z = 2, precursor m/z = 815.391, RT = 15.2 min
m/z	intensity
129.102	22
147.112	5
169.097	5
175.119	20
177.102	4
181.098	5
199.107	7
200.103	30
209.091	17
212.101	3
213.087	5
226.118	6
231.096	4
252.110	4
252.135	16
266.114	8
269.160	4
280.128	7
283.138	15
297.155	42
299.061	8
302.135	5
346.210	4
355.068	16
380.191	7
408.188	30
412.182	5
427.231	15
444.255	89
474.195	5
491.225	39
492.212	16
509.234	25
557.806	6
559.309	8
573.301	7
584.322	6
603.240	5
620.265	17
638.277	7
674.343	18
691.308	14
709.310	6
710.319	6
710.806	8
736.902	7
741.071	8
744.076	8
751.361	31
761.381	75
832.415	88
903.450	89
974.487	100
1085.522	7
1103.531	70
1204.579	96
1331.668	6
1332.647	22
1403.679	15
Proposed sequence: EPAQTEAAASTEPATR
ID confidence: firm
Other candidates: none close
Calculated monoisotopic mass: 1628.7642 Da
Intensity explained: 74%
Bonds covered: 12 of 15
Residues whose order the peaks leave open: E1-P2, P13-T15
Peak labels:
175.12  y1
444.26  y4
573.30  y5
674.34  y6
761.38  y7
832.42  y8
903.45  y9
974.49  y10
1103.53  y11
1204.58  y12
1332.65  y13
1403.68  y14
427.23  y4-NH3
1085.52  y11-H2O
209.09  b2-H2O
280.13  b3-H2O
408.19  b4-H2O
509.23  b5-H2O
638.28  b6-H2O
709.31  b7-H2O
199.11  a2
169.10  int(PA)
200.10  int(AQ)
213.09  int(TE-H2O)
231.10  int(TE)
297.16  int(PAQ)
302.14  int(TEA)

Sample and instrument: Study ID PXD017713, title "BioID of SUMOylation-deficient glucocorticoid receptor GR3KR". Sample from Homo sapiens. Experimental condition: strain: Flp-In 293 T-REx; material: cells; genotype: BirA*-GR3KR SUMOylation-deficient glucocorticoid receptor (K277,293,703R), tetracycline-inducible; treatment: vehicle (ethanol); time: 6 h; extract: Strep-Tactin biotin pull-down. Protease: trypsin. Fragmentation was carried out by HCD, with LTQ Orbitrap Elite as the instrument.